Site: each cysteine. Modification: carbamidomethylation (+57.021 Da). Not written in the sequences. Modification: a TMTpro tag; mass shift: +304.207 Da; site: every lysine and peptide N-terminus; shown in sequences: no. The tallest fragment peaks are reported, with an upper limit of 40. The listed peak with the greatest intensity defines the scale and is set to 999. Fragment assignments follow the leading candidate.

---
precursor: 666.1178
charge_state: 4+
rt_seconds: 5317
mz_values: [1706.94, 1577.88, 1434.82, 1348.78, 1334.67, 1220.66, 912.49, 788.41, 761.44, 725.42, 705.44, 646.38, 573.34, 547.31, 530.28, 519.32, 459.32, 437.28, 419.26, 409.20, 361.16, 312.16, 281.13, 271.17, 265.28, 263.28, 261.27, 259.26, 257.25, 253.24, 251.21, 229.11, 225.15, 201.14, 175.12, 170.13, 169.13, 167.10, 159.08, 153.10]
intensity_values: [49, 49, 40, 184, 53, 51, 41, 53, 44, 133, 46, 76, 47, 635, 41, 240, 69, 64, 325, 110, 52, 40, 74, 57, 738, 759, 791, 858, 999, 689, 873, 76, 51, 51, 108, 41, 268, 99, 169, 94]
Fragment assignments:
* 419.26 = b1
* 519.32 = a2
* 530.28 = b2-NH3
* 547.31 = b2
* 646.38 = y9++
* 725.42 = y11++
* 1348.78 = y10
* 1577.88 = y13
* 1706.94 = y14
Best candidate: NQPPVDEGATGASQGLLDRK - 90%
Formula: C101[13C]14H191N29[15N]4O38
Mass error: +1.6 ppm
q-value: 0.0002
Residues the ladder does not order: P3-D6, G8-A9, A12-K20

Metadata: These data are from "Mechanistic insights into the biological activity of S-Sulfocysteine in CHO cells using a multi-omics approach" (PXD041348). The sample was obtained from Cricetulus griseus. Experimental condition: run type: fraction series; strain: CHO-K1 GS; material: cells; extract: tryptic peptides, high pH reversed-phase fraction; fraction: fraction 2. The sample was digested using trypsin. MS/MS acquired on timsTOF Pro.